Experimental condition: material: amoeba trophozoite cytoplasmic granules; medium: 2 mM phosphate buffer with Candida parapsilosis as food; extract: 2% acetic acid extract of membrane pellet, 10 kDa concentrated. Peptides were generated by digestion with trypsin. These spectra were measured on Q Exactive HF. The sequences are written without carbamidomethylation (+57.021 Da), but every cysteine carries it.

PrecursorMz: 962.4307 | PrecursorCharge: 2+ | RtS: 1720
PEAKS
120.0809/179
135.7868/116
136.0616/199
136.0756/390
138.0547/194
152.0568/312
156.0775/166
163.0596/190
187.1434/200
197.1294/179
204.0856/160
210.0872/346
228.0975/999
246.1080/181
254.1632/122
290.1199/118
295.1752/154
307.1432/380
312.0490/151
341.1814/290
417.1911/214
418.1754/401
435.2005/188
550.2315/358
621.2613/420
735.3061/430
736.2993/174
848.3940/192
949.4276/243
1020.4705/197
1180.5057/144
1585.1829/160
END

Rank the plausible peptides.
GSTIQEQCATLNADQCK
Confidence: near certain, 99%

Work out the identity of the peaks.
228.0975  b3-H2O
735.3061  y6
621.2613  y5
418.1754  y3-NH3
307.1432  y2
550.2315  y4
341.1814  b4-H2O
949.4276  y8
417.1911  y3-H2O
1020.4705  y9
848.3940  y7
435.2005  y3
246.1080  b3
1180.5057  y10
290.1199  y2-NH3